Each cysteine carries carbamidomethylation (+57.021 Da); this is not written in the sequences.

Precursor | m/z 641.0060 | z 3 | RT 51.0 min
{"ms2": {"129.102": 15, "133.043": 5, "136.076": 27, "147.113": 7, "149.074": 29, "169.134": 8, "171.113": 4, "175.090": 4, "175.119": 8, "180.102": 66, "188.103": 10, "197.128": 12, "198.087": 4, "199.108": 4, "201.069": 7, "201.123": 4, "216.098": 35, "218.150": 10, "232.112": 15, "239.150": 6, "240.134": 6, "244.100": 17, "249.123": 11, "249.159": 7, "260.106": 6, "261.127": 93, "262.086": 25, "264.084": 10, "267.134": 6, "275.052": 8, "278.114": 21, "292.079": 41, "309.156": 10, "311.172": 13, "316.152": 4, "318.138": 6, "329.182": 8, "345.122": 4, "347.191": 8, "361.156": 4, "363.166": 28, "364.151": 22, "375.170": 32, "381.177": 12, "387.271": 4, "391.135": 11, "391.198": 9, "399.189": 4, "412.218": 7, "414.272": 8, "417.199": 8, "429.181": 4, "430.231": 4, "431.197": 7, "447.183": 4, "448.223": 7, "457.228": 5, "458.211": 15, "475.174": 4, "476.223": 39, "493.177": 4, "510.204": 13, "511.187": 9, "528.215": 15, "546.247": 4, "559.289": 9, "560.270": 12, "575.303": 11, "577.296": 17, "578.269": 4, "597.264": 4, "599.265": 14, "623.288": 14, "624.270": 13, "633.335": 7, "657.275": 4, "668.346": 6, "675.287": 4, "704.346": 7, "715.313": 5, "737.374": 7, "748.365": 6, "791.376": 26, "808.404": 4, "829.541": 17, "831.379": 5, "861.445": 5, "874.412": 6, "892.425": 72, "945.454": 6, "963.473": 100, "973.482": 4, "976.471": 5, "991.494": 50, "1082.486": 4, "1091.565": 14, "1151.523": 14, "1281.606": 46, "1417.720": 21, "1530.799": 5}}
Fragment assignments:
136.08  immonium Y
175.12  y1
260.11  b3-H2O
278.11  b3
391.20  b4
737.37  y7
945.45  y9-H2O
963.47  y9
1091.57  y10
1417.72  y13
1530.80  y14
Best match: GGYIIPTQKPETTTTASR
ID confidence: probable
Formula: C83H137N23O29 | Precursor mass error: +0.5 ppm | Neutral mass: 1919.996 Da

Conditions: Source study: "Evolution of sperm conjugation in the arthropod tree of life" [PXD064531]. Experimental condition: organism: Cuerna striata; material: spermatostyles (pooled from several males); extract: SDS-PAGE gel slice, in-gel tryptic digest; fraction: gel slice 2. The sample was digested using trypsin. Note that the instrument was Orbitrap Fusion Lumos.